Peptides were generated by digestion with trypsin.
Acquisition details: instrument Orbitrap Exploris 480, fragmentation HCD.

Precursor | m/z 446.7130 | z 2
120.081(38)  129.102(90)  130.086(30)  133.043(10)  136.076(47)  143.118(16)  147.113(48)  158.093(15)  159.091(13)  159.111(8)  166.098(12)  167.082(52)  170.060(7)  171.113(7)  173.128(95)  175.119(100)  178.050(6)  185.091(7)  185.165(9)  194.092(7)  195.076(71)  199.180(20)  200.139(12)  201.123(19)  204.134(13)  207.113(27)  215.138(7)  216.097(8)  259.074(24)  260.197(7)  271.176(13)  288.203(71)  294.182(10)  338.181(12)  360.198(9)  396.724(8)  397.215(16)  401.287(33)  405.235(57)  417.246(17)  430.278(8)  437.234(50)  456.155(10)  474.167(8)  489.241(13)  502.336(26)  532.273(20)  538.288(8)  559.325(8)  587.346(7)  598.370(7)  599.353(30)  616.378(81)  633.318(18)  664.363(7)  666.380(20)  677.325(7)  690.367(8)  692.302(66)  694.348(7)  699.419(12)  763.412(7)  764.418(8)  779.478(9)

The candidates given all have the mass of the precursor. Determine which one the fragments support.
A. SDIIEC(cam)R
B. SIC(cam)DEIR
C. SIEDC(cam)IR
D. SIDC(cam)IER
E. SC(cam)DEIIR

The answer is B.

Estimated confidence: 0.95
Assignments:
m/z 133.04: immonium C(cam)
m/z 158.09: y1-NH3
m/z 173.13: a2
m/z 175.12: y1
m/z 201.12: b2
m/z 271.18: y2-NH3
m/z 288.20: y2
m/z 417.25: y3
m/z 532.27: y4
m/z 692.30: y5